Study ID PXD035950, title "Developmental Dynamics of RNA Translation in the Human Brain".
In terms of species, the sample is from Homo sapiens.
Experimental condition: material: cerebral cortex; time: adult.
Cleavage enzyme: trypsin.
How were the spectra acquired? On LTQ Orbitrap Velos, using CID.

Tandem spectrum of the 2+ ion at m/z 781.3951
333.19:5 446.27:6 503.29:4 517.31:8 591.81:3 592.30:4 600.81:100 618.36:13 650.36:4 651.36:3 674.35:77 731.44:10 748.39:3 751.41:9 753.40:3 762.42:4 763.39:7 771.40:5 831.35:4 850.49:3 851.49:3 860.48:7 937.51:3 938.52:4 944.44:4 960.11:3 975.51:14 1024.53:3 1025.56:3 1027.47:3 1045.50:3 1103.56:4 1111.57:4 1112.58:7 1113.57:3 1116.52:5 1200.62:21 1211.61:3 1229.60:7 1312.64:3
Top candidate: VDFPQDQ(deam)LTALTGR (99%)
Mods: deamidation on Q7
Chemical formula: C68H108N18O24
Mass error: -1.8 ppm
Share of listed intensity explained: 80%
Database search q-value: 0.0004
Organism: Homo sapiens
Stretches of unproven order: V1-D2, T12-R14
Peak assignments:
| m/z | ion |
|---|---|
| 333.19 | y3 |
| 446.27 | y4 |
| 517.31 | y5 |
| 618.36 | y6 |
| 731.44 | y7 |
| 860.48 | y8 |
| 975.51 | y9 |
| 1103.56 | y10 |
| 1200.62 | y11 |
| 600.81 | y11++ |
| 674.35 | y12++ |
| 831.35 | b7 |
| 944.44 | b8 |
| 1045.50 | b9 |
| 1116.52 | b10 |
| 1229.60 | b11 |
| 591.81 | y11-H2O++ |
| 592.30 | y11-NH3++ |
| 1027.47 | b9-H2O |
| 1211.61 | b11-H2O |
| 1312.64 | b12-H2O |